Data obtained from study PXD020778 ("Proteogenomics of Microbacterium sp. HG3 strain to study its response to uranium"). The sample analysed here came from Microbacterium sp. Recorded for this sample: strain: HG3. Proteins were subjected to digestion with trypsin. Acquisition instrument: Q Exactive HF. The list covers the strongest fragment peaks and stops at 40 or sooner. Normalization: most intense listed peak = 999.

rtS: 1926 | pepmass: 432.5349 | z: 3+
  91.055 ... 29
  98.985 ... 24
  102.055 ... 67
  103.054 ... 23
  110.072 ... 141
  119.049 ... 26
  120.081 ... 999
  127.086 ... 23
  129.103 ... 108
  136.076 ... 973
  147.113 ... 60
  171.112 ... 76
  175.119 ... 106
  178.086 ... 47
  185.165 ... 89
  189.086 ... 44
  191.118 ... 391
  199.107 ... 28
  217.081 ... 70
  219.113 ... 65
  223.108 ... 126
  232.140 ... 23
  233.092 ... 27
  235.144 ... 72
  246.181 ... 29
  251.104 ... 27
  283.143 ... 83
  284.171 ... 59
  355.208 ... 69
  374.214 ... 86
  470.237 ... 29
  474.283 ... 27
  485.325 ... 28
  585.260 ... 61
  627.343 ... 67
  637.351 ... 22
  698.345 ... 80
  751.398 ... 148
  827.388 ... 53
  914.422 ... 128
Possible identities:
1. AFYSELDDAHK: 99%
Modifications: none | Chemical formula: C58H82N14O20 | Calculated mass: 1294.5830 Da | Share of listed intensity explained: 77% | Bond coverage: 9 of 10 | Residues the ladder does not order: A1-F2
Peak assignments: 147.113 y1, 284.171 y2, 355.208 y3, 470.237 y4, 585.260 y5, 698.345 y6, 827.388 y7, 914.422 y8, 219.113 b2, 129.103 y1-H2O, 191.118 a2, 189.086 SE-CO internal, 217.081 SE internal, 223.108 YS-CO internal, 233.092 YS-H2O internal, 251.104 YS internal, 102.055 E immonium, 110.072 H immonium, 120.081 F immonium, 136.076 Y immonium